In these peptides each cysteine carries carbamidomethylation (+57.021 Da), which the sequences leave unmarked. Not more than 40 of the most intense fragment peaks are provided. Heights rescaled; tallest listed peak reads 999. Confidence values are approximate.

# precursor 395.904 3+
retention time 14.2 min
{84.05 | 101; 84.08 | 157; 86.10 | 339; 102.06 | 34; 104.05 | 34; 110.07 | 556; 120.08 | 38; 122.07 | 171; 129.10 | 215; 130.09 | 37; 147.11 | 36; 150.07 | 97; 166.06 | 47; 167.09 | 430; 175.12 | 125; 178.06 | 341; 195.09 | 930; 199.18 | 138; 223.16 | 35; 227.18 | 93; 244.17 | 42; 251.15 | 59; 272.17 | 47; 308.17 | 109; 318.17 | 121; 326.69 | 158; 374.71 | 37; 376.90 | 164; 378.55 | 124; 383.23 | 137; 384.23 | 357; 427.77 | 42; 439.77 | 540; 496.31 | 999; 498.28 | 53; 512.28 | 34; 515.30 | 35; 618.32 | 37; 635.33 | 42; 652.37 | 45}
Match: GHLLIHSRPR (99%)
Mods: none; Formula: C52H88N20O12; Calculated mass: 1184.6891 Da; Share of listed intensity explained: 73%; Bond coverage: 8 of 9; From protein: Microcephalin (MCPH1, Q8NEM0)
Peaks accounted for: y1 = 175.12, y2 = 272.17, y4 = 515.30, y5 = 652.37, y5^2 = 326.69, y6^2 = 383.23, y7^2 = 439.77, y8^2 = 496.31, y9^3 = 376.90, b2 = 195.09, b3 = 308.17, y4-NH3 = 498.28, y5-NH3 = 635.33, y5-NH3^2 = 318.17, y6-NH3^2 = 374.71, a2 = 167.09, LL-CO internal = 199.18, HL-CO internal = 223.16, LL internal = 227.18, HL internal = 251.15, imm. L/I = 86.10, imm. H = 110.07

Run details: Sample: Homo sapiens. Sample details: treatment: SP1 motif DNA; method: label-free; reduction/alkylation: TCEP and MMTS. enzyme=trypsin. For these spectra the fragmentation method was HCD.